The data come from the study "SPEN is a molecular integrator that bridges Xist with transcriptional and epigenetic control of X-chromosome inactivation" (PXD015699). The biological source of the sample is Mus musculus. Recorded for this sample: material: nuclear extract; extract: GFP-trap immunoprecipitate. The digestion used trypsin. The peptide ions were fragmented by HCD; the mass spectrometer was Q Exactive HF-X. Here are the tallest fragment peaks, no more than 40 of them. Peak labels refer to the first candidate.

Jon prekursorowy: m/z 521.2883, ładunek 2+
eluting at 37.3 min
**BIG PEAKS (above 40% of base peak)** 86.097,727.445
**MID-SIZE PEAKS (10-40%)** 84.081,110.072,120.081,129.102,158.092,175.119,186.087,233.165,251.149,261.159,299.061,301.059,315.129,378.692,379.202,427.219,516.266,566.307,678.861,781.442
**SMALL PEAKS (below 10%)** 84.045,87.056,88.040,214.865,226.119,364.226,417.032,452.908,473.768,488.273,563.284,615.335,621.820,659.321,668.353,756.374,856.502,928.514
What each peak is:
175.119 y1
727.445 y6
364.226 y6++
186.087 b2
315.129 b3
87.056 a1
158.092 a2
84.045 immonium E-H2O
86.097 immonium L/I
Putative peptide: NAEPTLLQR
How sure: 0.90
Not ruled out: none in contention
PTMs: none
Theoretical neutral mass: 1040.5615 Da
Mass error: +0.6 ppm
Bonds covered: 3 of 8
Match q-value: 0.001